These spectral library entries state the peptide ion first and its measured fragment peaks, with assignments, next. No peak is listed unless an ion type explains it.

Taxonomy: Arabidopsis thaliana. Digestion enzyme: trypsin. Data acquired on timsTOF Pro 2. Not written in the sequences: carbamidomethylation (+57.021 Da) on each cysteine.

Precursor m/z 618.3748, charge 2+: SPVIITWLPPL
284.165 14 = b3
326.212 100 = y3
397.246 6 = b4
439.296 13 = y4
510.329 50 = b5
524.347 10 = int PVIIT
593.366 4 = b6-H2O
769.464 21 = a7
779.444 20 = b7-H2O
797.452 35 = b7
892.525 9 = b8-H2O
910.529 35 = b8
Est. probability: 99%